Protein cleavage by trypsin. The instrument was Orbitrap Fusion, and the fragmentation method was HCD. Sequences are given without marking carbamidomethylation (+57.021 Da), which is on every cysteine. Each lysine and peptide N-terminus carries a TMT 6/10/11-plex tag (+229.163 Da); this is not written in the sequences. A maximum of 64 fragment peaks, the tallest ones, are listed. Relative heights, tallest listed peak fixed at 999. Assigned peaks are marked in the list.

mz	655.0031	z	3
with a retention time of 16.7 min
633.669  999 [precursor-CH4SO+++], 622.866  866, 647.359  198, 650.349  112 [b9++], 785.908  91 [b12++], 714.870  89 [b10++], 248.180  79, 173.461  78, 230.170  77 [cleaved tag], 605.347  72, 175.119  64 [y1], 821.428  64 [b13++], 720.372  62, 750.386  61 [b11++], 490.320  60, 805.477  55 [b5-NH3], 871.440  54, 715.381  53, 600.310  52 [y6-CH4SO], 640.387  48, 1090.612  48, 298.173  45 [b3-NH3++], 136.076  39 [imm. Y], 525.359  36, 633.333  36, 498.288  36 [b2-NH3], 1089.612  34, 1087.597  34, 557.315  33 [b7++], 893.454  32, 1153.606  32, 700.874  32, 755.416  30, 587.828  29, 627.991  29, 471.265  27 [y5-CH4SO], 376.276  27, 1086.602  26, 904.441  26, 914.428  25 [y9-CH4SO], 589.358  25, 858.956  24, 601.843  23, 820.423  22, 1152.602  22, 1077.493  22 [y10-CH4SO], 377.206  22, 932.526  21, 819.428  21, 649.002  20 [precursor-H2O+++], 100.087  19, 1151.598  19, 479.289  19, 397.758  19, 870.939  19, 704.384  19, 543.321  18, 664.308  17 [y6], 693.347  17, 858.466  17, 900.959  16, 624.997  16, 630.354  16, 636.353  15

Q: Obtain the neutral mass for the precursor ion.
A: The calculation (m/z − 1.00728) × 3 returns 1961.987 Da.

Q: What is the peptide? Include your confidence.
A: ERPPLYQADEAAAM(ox)R
How sure: 99%

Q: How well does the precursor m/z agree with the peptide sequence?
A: The deviation from the calculated m/z of 655.0017 is +2.2 ppm.

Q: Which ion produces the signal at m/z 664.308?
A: m/z 664.308 is due to y6, that is, the last 6 residues (EAAAMR), charge 1+.